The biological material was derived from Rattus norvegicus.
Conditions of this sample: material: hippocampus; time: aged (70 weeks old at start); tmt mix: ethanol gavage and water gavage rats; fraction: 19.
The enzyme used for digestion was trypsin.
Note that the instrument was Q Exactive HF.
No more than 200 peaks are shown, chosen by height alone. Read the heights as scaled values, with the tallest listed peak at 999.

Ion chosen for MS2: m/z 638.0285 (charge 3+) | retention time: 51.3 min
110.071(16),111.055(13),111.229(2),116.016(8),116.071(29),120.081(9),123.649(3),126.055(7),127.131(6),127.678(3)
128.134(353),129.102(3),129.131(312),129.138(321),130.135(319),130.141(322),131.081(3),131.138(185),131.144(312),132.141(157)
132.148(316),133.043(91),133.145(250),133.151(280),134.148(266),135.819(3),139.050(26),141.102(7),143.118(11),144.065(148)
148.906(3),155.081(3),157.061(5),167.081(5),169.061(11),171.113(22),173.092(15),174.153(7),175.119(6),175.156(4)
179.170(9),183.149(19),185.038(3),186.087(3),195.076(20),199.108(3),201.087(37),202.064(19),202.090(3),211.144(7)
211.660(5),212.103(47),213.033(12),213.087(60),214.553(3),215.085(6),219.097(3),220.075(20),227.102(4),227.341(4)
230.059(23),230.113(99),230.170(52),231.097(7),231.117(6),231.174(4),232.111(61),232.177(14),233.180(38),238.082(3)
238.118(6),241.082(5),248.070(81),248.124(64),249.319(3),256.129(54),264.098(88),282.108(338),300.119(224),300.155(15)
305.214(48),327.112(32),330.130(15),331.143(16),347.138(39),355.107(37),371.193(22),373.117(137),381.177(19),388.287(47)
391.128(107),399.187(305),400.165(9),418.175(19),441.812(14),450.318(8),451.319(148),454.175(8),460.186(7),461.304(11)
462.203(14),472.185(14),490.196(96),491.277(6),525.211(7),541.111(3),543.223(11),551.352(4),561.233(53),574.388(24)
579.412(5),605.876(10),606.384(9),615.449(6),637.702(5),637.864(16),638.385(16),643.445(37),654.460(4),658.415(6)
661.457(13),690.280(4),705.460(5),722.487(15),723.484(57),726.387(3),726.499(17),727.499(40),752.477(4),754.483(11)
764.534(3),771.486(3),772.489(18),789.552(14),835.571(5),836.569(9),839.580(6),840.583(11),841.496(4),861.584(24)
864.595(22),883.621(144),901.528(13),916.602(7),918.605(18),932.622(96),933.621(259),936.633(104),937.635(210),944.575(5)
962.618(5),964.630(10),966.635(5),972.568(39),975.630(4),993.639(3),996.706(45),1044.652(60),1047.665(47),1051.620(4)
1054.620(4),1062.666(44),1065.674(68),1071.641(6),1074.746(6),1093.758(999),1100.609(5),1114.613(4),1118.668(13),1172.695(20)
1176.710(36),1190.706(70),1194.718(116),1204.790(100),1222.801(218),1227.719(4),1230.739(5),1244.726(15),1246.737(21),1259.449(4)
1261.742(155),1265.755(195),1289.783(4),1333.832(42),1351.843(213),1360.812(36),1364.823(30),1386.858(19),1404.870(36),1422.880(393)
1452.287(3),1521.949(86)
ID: (ac)-TSC(cam)VAEEPIK(tmtpro)K(tmtpro)
Est. probability: 0.99
Calculated mass: 1911.0632 Da; Cleavages seen: 10 of 10; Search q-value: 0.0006; Protein's organism: Rattus norvegicus; Stretches of unproven order: none
Peak assignments: [(116.071, "a1"), (127.131, "reporter"), (128.134, "reporter"), (129.131, "reporter"), (129.138, "reporter"), (130.135, "reporter"), (130.141, "reporter"), (131.138, "reporter"), (131.144, "reporter"), (132.141, "reporter"), (132.148, "reporter"), (133.043, "C(cam) immonium"), (133.145, "reporter"), (133.151, "reporter"), (134.148, "reporter"), (143.118, "internal VA-CO"), (144.065, "b1"), (171.113, "internal VA"), (173.092, "internal AE-CO"), (183.149, "internal PI-CO"), (199.108, "internal EP-CO"), (201.087, "internal AE"), (202.090, "internal AE iso1"), (211.144, "internal PI"), (213.087, "b2-H2O"), (220.075, "internal SC(cam)-CO"), (227.102, "internal EP"), (230.059, "internal SC(cam)-H2O"), (231.097, "b2"), (248.070, "internal SC(cam)"), (300.155, "internal VAE"), (305.214, "tag ion"), (330.130, "internal AEE"), (331.143, "internal C(cam)VA"), (347.138, "internal SC(cam)V"), (373.117, "b3-H2O"), (391.128, "b3"), (418.175, "internal SC(cam)VA"), (451.319, "y1"), (460.186, "internal C(cam)VAE"), (462.203, "a4"), (472.185, "b4-H2O"), (490.196, "b4"), (543.223, "b5-H2O"), (561.233, "b5"), (643.445, "internal PIK(tmtpro)"), (690.280, "b6"), (752.477, "y8-H2O^2"), (772.489, "internal EPIK(tmtpro)"), (841.496, "y9^2"), (883.621, "y2"), (996.706, "y3"), (1093.758, "y4"), (1204.790, "y5-H2O"), (1222.801, "y5"), (1333.832, "y6-H2O"), (1351.843, "y6"), (1404.870, "y7-H2O"), (1422.880, "y7"), (1521.949, "y8")]